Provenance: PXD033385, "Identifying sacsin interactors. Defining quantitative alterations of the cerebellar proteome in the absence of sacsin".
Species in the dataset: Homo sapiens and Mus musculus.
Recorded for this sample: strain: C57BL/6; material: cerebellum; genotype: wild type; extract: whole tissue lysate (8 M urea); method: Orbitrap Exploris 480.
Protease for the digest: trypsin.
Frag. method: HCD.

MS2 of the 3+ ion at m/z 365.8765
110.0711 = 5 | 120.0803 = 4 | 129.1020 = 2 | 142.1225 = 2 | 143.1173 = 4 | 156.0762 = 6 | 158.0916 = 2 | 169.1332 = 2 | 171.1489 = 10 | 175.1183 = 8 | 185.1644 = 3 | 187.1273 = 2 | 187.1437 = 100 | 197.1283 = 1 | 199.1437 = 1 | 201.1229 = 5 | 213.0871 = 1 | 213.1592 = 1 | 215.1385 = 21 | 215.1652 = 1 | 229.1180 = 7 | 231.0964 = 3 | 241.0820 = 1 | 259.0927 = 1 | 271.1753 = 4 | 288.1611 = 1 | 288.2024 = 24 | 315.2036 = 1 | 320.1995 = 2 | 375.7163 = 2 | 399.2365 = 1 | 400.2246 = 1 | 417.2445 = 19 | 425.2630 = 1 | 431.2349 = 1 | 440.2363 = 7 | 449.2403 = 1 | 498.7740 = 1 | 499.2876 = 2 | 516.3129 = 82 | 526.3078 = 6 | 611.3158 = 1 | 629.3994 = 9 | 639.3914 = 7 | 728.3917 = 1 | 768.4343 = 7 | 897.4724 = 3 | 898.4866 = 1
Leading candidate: VVEELTRIH
Confidence: secure, 99%
Other contenders: n/a
Intensity explained: 16%; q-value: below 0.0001
Annotation: 156.08: y1 | 425.26: y3 | 526.31: y4 | 639.39: y5 | 320.20: y5^2 | 768.43: y6 | 897.47: y7 | 449.24: y7^2 | 498.77: y8^2 | 199.14: b2 | 375.72: y6-H2O^2 | 440.24: y7-H2O^2 | 171.15: a2 | 110.07: imm. H